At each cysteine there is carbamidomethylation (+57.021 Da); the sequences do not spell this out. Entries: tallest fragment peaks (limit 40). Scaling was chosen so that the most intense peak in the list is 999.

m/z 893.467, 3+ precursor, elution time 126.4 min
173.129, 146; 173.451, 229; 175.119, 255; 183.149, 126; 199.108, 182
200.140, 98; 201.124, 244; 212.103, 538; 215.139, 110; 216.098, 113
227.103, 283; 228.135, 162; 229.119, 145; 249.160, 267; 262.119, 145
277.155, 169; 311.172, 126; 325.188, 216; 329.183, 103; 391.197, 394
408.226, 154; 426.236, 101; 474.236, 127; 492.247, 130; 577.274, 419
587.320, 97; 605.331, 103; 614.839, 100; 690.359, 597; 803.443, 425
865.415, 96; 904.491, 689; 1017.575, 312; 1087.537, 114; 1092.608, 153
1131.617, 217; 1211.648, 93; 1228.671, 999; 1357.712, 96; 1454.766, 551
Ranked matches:
#1 YLNTLYNLGTAPEPNLTILWSER (almost certain)
Modified residues: none | Molecular formula: C123H188N30O37 | Matched intensity: 85% | Bond coverage: 14 of 22 | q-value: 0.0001
Peak annotations: {"y1": 175.12, "internal PE-CO": 199.11, "internal LN-CO": 200.14, "internal PN": 212.10, "internal TL": 215.14, "internal NT": 216.10, "internal PE": 227.10, "internal LN": 228.14, "a2": 249.16, "b2": 277.16, "internal LNT-H2O": 311.17, "internal PNL": 325.19, "internal LNT": 329.18, "b3": 391.20, "internal PNLT": 426.24, "b4-H2O": 474.24, "b4": 492.25, "y4": 577.27, "b5-H2O": 587.32, "b5": 605.33, "y10^2": 614.84, "y5": 690.36, "y6": 803.44, "b7-NH3": 865.42, "y7": 904.49, "y8": 1017.58, "y9": 1131.62, "y10-NH3": 1211.65, "y10": 1228.67, "y11": 1357.71, "y12": 1454.77}

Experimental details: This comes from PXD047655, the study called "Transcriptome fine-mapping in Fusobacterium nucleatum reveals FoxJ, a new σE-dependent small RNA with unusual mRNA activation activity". organism=Fusobacterium nucleatum subsp. nucleatum ATCC 23726. Sample conditions: strain: ATCC 23726; material: cells; genome: NZ_CP028109.1. Proteolytic enzyme: trypsin. MS2 spectra: HCD, acquired on Orbitrap Fusion.